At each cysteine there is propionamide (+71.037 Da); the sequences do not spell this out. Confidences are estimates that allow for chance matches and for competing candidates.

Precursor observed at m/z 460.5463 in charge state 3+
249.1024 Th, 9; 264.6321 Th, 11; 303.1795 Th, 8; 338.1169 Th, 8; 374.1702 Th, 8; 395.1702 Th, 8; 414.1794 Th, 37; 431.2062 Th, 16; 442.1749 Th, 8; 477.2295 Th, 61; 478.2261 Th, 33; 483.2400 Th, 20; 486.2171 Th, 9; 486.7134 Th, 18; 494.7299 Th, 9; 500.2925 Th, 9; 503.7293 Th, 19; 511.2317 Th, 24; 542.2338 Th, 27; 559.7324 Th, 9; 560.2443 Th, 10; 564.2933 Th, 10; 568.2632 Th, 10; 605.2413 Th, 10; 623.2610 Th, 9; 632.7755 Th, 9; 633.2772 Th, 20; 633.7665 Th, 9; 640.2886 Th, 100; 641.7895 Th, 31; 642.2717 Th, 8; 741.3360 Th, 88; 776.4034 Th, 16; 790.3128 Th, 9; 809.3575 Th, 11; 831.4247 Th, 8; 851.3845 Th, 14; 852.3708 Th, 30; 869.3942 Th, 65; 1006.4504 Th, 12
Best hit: PFEHQTYCQR (confidence 99%)
Elemental formula: C60H86N18O18S; Calculated monoisotopic mass: 1378.6088 Da; Intensity explained: 72%; Backbone bonds with an ion: 7 of 9; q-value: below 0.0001; Specificity: one end was not made by the enzyme
Labelled peaks:
* 303.1795 = y2
* 338.1169 = int(YC)
* 374.1702 = b3
* 395.1702 = int(EHQ)
* 414.1794 = int(FEH)
* 477.2295 = y3
* 494.7299 = y7-H2O^2
* 503.7293 = y7^2
* 511.2317 = b4
* 542.2338 = int(FEHQ)
* 559.7324 = y8-NH3^2
* 623.2610 = y4-NH3
* 632.7755 = y9-H2O^2
* 633.2772 = y9-NH3^2
* 640.2886 = y4
* 641.7895 = y9^2
* 741.3360 = y5
* 851.3845 = y6-H2O
* 852.3708 = y6-NH3
* 869.3942 = y6
* 1006.4504 = y7

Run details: The sample comes from Homo sapiens. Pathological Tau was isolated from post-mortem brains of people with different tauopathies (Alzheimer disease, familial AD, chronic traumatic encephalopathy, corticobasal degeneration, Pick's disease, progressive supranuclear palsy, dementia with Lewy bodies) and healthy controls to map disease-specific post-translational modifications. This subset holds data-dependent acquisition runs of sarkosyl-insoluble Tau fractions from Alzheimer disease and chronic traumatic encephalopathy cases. The sample: material: cerebral cortex; clinical group: Alzheimer disease; extract: sarkosyl-insoluble fraction. Digestion protease: trypsin. The data come from timsTOF Pro.